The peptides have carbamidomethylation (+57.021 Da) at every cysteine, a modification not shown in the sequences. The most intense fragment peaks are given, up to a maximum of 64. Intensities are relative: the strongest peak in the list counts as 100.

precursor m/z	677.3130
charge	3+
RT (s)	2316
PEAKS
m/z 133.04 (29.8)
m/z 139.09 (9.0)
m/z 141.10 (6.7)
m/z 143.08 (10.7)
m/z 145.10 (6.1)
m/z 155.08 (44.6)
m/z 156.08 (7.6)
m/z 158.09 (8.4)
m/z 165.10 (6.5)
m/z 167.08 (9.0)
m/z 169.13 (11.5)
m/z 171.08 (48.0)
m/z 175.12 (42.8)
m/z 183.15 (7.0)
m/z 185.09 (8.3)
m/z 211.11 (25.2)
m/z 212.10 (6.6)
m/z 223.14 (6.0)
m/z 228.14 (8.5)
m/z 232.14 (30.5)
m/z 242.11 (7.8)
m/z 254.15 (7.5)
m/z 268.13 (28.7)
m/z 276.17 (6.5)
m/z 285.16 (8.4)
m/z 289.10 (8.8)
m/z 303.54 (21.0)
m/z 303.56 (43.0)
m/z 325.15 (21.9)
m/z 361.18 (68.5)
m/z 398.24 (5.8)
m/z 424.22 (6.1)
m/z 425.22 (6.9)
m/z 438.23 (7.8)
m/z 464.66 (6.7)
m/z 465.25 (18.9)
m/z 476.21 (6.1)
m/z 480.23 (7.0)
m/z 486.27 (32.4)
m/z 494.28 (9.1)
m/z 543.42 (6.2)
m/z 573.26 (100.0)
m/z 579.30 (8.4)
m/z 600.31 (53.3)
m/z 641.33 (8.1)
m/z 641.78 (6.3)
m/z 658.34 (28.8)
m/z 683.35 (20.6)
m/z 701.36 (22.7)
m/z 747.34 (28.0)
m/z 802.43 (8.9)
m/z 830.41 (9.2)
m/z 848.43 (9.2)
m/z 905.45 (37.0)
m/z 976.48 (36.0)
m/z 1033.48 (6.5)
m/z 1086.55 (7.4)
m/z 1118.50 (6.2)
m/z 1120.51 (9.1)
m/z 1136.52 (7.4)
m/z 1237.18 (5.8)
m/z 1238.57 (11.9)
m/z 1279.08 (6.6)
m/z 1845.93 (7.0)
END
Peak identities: y1 175.12, y2 232.14, y3 361.18, y4 476.21, y5 573.26, y6 701.36, y7 848.43, y8 905.45, y9 976.48, y10 1136.52, b4 486.27, b5 600.31, b6 747.34, y1-NH3 158.09, y6-H2O 683.35, y7-H2O 830.41, y9-NH3^2 480.23, y10-H2O 1118.50, int FK 276.17, int CAG 289.10, Imm-C(cam) 133.04
Candidate: RITDNM[Oxidation]FCAGFKPDEGR
Confidence: high
PTMs: oxidation on M6; Chemical formula: C85H132N26O28S2; Calculated monoisotopic mass: 2028.9146 Da; Error: +1.3 ppm; Share of listed intensity explained: 51%; Bonds covered: 13 of 16; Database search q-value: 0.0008; Observed mass: 2028.917 Da

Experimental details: The specimen is from Equus caballus. Sample conditions: material: dentin. The protease here was trypsin. Acquisition was done on Q Exactive HF.